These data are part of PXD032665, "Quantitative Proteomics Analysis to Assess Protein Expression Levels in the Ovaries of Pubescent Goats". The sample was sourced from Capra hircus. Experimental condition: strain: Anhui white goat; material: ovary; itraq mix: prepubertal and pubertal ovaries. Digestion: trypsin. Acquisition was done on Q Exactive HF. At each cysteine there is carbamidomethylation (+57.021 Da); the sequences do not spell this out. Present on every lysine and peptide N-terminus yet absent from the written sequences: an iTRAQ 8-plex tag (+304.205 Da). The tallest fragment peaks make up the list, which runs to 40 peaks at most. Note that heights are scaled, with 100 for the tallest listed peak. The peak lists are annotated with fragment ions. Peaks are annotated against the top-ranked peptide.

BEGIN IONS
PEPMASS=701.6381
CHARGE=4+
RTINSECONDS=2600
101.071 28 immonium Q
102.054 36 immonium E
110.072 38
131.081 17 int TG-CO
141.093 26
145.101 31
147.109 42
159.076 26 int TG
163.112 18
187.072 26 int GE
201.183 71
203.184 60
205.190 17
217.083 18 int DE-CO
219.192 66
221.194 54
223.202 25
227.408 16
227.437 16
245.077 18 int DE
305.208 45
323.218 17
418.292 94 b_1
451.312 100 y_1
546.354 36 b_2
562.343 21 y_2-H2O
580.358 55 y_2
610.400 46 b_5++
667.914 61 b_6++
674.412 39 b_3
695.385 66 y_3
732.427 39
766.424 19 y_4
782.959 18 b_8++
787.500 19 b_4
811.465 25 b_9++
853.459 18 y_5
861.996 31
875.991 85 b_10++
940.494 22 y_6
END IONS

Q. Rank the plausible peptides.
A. LQQLKDETGELSSADEK 99%

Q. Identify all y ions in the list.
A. y1, y2, y3, y4, y5 and y6.

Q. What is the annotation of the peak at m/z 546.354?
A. Ion b_2 is the peak at m/z 546.354: the first 2 residues (LQ), charge 1+.

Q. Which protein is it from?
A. Regulator of nonsense transcripts 1 (A0A8C2NSR8), residues 655 to 671; the same sequence is also encoded elsewhere (other genes: 2).